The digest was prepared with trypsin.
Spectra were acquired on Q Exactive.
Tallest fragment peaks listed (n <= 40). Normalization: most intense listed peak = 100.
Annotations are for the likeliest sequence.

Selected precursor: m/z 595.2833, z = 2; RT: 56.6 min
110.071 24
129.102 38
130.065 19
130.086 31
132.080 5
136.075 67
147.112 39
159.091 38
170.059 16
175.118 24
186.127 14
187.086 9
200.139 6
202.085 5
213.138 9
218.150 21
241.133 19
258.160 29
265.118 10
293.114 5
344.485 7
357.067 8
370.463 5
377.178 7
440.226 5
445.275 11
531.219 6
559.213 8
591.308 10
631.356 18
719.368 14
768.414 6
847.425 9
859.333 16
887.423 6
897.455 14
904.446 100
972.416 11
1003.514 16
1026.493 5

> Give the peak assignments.
immonium Y 136.075
y1 147.112
y1-H2O 129.102
immonium W 159.091
y1-NH3 130.086
immonium H 110.071
y2 218.150
y5 631.356
b6 859.333
y7 897.455
y4 445.275
b7 972.416
a2 265.118
b4 559.213
y6 768.414
y2-H2O 200.139
a4 531.219
y8 1026.493
y7-H2O++ 440.226
b2 293.114

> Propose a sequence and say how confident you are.
- YEEHWNLAK | 0.99

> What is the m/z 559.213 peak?
m/z 559.213 is b4: the first 4 residues (YEEH), charge 1+.

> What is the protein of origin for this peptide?
Phenylalanine--tRNA ligase beta subunit (pheT, Q8XE32, Escherichia coli), residues 601 to 609.

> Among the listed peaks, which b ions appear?
b2, b4, b6 and b7.

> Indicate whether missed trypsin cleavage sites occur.
Count: 0.